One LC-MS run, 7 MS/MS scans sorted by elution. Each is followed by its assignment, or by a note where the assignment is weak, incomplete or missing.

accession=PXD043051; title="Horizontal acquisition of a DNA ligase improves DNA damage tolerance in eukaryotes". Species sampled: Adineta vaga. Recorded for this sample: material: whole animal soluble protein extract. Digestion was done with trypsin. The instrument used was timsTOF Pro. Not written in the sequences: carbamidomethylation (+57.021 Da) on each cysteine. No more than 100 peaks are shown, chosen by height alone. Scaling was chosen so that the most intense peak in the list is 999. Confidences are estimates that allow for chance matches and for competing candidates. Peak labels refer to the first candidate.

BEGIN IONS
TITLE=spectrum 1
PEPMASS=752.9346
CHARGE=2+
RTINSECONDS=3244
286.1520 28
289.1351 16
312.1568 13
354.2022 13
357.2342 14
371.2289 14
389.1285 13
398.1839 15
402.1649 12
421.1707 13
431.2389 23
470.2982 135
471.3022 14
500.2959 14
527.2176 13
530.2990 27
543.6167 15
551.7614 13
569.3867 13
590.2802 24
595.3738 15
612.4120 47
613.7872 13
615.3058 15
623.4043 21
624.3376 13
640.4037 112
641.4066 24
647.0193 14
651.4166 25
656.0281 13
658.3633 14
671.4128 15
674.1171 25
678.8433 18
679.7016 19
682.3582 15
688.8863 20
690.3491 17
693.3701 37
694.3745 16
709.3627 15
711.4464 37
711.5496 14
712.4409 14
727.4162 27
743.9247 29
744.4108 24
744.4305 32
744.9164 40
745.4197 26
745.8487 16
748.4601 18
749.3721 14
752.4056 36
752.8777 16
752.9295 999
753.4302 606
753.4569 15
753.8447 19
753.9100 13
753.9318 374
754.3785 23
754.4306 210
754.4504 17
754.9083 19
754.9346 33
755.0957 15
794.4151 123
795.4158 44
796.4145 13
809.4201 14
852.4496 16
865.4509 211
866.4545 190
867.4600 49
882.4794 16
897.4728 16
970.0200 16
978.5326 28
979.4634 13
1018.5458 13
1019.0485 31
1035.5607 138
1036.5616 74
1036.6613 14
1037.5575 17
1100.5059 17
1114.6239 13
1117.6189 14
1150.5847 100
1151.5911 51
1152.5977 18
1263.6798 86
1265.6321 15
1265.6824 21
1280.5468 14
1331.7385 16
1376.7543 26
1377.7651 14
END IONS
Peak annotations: 794.4151 = y6, 865.4509 = y7, 978.5326 = y8, 371.2289 = b4, 640.4037 = b6, 711.4464 = b7, 1117.6189 = y9-NH3, 743.9247 = parent-H2O++, 744.4108 = parent-NH3++, 752.9295 = parent++, 641.4066 = b6 13C, 744.4305 = parent-H2O++ 13C, 744.9164 = parent-NH3++ 13C, 745.4197 = parent-NH3++ 13C2, 753.4302 = parent++ 13C, 795.4158 = y6 13C, 796.4145 = y6 13C2, 866.4545 = y7 13C, 867.4600 = y7 13C2
ID: SGLIRLAERTFNK
Confidence in the match: unlikely

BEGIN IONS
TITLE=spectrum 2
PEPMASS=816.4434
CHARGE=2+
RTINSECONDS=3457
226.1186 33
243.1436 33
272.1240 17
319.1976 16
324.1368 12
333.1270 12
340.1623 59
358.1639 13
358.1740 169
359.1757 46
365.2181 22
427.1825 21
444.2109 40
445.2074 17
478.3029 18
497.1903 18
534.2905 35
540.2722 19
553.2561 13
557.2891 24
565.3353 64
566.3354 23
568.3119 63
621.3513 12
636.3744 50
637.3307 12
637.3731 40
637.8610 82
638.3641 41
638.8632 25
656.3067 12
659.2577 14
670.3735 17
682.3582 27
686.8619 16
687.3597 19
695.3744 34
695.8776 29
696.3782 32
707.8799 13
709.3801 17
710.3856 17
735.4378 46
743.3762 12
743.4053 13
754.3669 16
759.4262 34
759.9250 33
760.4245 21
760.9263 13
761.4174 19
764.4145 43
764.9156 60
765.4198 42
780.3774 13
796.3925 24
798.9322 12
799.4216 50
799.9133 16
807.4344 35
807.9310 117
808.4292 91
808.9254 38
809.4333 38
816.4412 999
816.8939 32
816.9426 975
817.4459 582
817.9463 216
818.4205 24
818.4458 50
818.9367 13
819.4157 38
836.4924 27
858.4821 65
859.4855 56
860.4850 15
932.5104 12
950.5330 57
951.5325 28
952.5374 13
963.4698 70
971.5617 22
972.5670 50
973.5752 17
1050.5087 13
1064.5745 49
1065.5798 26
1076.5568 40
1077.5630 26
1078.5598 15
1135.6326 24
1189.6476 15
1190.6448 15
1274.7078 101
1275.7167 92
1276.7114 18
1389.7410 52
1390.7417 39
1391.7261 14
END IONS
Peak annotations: 319.1976 = y3, 534.2905 = y5, 761.4174 = y7, 963.4698 = y9, 1076.5568 = y10, 1189.6476 = y11, 743.4053 = y7-H2O, 807.4344 = parent-H2O++, 807.9310 = parent-NH3++, 808.4292 = parent-NH3++ 13C, 808.9254 = parent-NH3++ 13C2, 809.4333 = parent-NH3++ 13C3, 1077.5630 = y10 13C, 1078.5598 = y10 13C2, 1190.6448 = y11 13C
ID: TNLNILDSNISQTAK
Confidence in the match: likely

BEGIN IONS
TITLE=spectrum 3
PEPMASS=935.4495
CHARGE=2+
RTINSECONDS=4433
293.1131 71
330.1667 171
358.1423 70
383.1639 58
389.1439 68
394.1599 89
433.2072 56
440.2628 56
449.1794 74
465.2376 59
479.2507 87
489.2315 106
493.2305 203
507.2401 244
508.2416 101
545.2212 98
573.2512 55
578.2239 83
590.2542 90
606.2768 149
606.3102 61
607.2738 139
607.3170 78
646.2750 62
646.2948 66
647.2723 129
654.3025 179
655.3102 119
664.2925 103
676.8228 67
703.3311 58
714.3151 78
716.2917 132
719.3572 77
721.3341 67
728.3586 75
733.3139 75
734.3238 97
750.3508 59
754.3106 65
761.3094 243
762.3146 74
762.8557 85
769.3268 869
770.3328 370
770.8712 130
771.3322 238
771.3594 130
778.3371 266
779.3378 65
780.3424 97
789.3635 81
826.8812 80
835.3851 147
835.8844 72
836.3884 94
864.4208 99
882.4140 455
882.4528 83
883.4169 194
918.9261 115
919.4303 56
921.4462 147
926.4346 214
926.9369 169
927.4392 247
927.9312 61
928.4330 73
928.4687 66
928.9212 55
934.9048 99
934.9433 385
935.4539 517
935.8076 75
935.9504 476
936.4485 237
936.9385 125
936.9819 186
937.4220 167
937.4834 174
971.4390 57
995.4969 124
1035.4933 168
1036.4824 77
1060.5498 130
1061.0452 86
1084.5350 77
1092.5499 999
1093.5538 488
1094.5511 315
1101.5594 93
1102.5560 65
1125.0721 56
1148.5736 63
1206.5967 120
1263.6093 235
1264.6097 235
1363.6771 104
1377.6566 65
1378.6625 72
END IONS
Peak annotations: nothing assigned
ID: unknown

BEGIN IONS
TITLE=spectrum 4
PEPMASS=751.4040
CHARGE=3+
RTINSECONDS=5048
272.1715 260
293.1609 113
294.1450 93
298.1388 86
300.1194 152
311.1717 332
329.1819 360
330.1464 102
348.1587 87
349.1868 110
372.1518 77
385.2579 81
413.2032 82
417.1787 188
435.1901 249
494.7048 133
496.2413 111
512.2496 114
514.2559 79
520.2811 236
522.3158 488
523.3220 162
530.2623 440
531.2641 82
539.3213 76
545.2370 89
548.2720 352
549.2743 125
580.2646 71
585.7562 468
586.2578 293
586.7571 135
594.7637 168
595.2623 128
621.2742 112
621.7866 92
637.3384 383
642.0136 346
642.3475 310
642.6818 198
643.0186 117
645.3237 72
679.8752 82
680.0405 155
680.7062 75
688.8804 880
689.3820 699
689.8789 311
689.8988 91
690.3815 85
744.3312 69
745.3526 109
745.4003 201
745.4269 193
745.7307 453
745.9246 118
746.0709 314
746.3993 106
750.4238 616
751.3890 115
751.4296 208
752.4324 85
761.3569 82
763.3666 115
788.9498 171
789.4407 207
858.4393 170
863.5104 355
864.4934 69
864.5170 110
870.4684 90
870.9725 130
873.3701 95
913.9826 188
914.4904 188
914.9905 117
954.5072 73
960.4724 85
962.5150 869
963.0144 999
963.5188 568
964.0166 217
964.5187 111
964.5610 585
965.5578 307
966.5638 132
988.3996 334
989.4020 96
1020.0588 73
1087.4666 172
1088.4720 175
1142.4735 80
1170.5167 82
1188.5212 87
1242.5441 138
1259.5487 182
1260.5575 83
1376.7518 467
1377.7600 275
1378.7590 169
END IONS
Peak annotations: nothing assigned
ID: unidentified

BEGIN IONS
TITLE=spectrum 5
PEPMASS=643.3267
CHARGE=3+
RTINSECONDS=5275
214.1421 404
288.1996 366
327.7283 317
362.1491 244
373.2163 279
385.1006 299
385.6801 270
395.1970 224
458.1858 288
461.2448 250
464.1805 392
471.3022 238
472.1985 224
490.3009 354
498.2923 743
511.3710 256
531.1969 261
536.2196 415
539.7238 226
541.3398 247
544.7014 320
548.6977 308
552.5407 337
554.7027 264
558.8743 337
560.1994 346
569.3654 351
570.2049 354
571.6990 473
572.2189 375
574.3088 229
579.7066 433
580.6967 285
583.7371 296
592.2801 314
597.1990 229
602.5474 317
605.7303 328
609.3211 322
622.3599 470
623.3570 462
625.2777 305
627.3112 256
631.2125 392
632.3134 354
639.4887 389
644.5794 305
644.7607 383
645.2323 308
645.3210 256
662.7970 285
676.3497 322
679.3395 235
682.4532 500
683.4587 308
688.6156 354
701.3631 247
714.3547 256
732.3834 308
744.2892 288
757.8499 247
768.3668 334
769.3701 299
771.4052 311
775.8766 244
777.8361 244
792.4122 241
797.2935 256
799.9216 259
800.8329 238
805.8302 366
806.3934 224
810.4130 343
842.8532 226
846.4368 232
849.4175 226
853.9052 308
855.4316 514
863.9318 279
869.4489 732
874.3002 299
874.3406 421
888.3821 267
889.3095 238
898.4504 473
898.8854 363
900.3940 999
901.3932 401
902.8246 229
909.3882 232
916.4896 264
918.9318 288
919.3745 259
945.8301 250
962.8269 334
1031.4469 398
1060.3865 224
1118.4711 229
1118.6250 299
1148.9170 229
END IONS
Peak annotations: 900.3940 = y7, 1031.4469 = y8, 1118.4711 = y9, 569.3654 = b5, 682.4532 = b6, 683.4587 = b6 13C, 901.3932 = y7 13C
ID: VKLDIIQSMMDCLYAK
Confidence in the match: likely

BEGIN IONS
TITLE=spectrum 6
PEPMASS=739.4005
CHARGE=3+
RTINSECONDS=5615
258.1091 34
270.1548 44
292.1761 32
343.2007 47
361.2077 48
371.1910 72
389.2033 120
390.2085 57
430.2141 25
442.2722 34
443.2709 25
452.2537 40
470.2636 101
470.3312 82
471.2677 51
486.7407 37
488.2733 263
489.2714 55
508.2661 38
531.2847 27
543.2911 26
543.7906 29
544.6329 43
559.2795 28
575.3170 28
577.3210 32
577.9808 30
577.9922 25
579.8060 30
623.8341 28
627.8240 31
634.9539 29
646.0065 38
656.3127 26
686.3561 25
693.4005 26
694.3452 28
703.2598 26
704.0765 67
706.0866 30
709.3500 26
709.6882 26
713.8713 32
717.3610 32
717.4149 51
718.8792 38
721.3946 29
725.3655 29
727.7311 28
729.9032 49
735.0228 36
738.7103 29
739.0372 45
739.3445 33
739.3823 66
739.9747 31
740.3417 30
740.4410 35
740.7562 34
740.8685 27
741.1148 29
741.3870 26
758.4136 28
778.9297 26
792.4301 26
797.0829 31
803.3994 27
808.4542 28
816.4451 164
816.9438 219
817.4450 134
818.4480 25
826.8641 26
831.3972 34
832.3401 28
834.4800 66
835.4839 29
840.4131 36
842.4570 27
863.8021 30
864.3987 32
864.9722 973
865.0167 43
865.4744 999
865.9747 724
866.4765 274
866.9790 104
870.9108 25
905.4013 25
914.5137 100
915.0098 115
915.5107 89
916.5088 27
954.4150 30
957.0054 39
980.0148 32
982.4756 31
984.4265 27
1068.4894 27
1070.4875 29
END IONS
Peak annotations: 470.3312 = y4, 816.4451 = y13++, 864.9722 = y14++, 914.5137 = y15++, 389.2033 = b4, 488.2733 = b5, 258.1091 = b3-H2O, 371.1910 = b4-H2O, 470.2636 = b5-H2O, 361.2077 = a4, 543.2911 = internal DKIW, 390.2085 = b4 13C, 471.2677 = b5-H2O 13C, 816.9438 = y13++ 13C, 817.4450 = y13++ 13C2, 865.4744 = y14++ 13C, 865.9747 = y14++ 13C2, 866.4765 = y14++ 13C3, 915.0098 = y15++ 13C, 915.5107 = y15++ 13C2
ID: TSSLVPPPDYFDKIWPLLK
Confidence in the match: probable
Mods: none

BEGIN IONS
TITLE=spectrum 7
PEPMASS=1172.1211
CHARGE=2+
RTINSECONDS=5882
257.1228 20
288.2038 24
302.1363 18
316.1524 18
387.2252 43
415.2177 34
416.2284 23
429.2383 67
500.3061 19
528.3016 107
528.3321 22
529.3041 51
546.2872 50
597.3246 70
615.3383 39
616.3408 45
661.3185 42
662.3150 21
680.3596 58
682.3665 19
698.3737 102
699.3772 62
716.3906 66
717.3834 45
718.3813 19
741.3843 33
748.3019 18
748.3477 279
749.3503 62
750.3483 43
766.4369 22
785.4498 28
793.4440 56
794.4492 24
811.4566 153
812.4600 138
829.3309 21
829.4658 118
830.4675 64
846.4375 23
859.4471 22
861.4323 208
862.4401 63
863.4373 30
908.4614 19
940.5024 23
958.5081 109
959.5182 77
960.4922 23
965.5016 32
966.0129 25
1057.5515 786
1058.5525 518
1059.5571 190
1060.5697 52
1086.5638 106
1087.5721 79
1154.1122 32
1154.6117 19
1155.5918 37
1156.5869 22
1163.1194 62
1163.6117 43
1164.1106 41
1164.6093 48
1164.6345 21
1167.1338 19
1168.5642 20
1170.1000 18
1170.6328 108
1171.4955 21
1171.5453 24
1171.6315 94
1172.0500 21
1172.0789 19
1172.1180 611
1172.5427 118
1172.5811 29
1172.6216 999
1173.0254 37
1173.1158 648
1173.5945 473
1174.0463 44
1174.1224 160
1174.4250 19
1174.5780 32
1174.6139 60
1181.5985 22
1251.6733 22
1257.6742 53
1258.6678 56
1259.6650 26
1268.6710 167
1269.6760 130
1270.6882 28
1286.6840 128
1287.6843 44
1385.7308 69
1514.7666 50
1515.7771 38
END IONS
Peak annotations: nothing assigned
ID: unidentified